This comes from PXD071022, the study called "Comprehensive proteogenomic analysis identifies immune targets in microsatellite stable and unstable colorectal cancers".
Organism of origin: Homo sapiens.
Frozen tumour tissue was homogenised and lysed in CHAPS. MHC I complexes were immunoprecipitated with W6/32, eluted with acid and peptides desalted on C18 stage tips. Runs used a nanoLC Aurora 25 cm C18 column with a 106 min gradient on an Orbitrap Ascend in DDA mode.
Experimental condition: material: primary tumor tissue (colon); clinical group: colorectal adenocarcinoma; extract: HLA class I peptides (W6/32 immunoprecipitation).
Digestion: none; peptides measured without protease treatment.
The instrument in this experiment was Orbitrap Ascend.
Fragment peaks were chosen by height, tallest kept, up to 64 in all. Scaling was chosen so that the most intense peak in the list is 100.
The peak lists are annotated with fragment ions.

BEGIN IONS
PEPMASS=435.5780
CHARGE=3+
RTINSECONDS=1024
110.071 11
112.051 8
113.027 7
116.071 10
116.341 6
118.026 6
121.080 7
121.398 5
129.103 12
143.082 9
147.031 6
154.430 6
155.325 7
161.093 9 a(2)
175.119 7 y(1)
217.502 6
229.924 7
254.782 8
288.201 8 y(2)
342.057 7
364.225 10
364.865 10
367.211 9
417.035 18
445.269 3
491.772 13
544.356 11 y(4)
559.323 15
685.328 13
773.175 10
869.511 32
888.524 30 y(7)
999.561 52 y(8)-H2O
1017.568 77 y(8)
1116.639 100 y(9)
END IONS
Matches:
1. STVESEKQKLR 99%
Precursor mass error: +2.0 ppm
Cleavages seen: 6 of 10
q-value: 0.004
Protein match: Kinesin light chain 4 (KLC4, Q9NSK0)
Measured neutral mass: 1303.712 Da
Order taken from the database: S1-T2, S5-K7, Q8-K9